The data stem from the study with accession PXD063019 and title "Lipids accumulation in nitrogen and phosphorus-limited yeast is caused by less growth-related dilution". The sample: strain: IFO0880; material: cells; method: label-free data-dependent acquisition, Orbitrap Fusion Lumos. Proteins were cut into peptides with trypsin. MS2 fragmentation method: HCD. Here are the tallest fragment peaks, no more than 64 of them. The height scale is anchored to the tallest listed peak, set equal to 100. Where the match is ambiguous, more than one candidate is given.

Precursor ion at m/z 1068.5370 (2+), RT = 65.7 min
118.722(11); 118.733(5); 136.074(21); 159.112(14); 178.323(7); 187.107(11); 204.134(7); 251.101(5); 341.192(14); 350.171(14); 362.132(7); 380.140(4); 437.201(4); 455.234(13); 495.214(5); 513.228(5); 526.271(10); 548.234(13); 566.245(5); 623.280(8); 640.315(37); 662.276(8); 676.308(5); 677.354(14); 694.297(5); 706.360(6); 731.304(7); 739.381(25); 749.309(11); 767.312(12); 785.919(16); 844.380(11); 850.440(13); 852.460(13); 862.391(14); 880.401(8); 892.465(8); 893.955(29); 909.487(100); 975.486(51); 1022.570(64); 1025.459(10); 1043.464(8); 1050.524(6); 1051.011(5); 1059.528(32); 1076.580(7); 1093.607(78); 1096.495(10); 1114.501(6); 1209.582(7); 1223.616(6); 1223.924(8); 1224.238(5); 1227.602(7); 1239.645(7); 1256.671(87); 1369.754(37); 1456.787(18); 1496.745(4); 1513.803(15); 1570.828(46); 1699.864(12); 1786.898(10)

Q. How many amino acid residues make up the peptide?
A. It contains 21 residues.

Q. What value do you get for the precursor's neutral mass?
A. It is 2135.059 Da, since (m/z − 1.00728) × 2 gives that value.

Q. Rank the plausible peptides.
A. SVYSEGGSLYALGLVNANHGK
ID confidence: confident, 99%
Alternative assignments: nothing close

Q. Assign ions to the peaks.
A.
ion	m/z
y9	909.487
y12	1256.671
y11	1093.607
y10	1022.570
y19++	975.486
y16	1570.828
y6	640.315
y13	1369.754
p-H2O++	1059.528
y18++	893.955
y7	739.381
imm. Y	136.074
y14	1456.787
y16++	785.919
y15	1513.803
b9-H2O	862.391
a2	159.112
y3	341.192
b3	350.171
y4	455.234
y8	852.460
b5-H2O	548.234
y17++	850.440
b8	767.312
y17	1699.864
b2	187.107
b8-H2O	749.309
y5	526.271
y18	1786.898
b10-H2O	1025.459
b11-H2O	1096.495
b7-H2O	662.276
b10	1043.464
b9	880.401
y9-NH3	892.465
y11-NH3	1076.580
b12-H2O	1209.582
y2	204.134
y12-NH3	1239.645
b11	1114.501
int(YS)	251.101
b5	566.245
b4	437.201
b15	1496.745

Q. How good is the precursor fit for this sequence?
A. By calculation the m/z is 1068.5396, which means an error of -2.5 ppm.